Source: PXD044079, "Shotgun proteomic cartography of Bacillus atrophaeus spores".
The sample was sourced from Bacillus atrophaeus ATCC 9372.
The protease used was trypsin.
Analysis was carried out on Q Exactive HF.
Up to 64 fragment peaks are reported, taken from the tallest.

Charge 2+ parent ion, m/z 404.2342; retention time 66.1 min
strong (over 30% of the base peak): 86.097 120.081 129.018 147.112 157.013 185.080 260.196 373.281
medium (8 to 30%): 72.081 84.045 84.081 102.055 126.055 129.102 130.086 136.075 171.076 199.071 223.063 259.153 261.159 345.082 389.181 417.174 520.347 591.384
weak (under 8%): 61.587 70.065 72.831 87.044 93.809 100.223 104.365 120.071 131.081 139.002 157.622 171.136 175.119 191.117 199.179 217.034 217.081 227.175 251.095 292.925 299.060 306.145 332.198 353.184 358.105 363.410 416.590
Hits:
1. ESAFLLK (prob. 99%)
Modified residues: none | Backbone bonds with an ion: 5 of 6 | Taxon: Bacillus atrophaeus | Order not shown by the fragments: E1-S2
Assignments:
| m/z | ion |
|---|---|
| 84.05 | imm. E-H2O |
| 84.08 | imm. K-NH3 |
| 86.10 | imm. L/I |
| 102.06 | a1 |
| 120.08 | imm. F |
| 129.10 | y1-H2O |
| 130.09 | y1-NH3 |
| 147.11 | y1 |
| 199.07 | b2-H2O |
| 199.18 | int. LL-CO |
| 217.08 | b2 |
| 227.18 | int. LL |
| 260.20 | y2 |
| 261.16 | int. FL |
| 306.15 | int. SAF |
| 332.20 | int. AFL |
| 373.28 | y3 |
| 417.17 | b4-H2O |
| 520.35 | y4 |
| 591.38 | y5 |